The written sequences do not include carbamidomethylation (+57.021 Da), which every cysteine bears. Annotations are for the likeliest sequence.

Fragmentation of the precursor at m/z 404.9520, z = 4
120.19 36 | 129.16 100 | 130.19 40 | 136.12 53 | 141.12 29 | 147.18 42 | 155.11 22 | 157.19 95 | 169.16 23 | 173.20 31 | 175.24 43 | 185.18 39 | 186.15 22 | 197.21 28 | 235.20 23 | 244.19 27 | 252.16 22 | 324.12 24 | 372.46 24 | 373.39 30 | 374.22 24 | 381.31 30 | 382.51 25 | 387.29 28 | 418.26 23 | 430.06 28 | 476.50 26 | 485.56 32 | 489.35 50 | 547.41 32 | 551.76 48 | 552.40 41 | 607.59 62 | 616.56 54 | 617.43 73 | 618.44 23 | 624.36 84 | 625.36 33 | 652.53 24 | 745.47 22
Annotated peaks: [(157.19, "y1-18"), (169.16, "b2-17"), (175.24, "y1"), (373.39, "y6(2+)"), (418.26, "y3"), (430.06, "y7(2+)"), (489.35, "y4"), (551.76, "y9(2+)"), (616.56, "y10(2+)"), (617.43, "y5"), (618.44, "y5 iso1"), (745.47, "y6")]
Possible sequences:
1. ANEAEDELKKANER (0.99)
Mods: none; Monoisotopic mass: 1615.7802 Da; Matched intensity: 34%; Bond coverage: 8 of 13; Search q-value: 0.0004; Organism: Exaiptasia diaphana; Order not shown by the fragments: A1-A4, D6-E7, N12-E13

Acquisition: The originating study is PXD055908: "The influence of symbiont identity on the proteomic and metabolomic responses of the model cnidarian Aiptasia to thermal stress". Material from Exaiptasia diaphana was analysed. The study asks how the identity of the dinoflagellate symbiont (native Breviolum minutum versus non-native Symbiodinium microadriaticum or Durusdinium trenchii) shapes the host proteome and metabolome response of the anemone Aiptasia to heat stress. Inoculated anemones were kept at control temperature or ramped to 32 °C, with 5 replicate jars per symbiont and temperature, and the host fraction was analysed. Sample details: material: host tissue fraction (symbionts removed). The proteins were cleaved with trypsin. Instrument: Orbitrap Fusion Lumos, HCD. Low-resolution MS/MS; allow 0.5 m/z on fragment masses.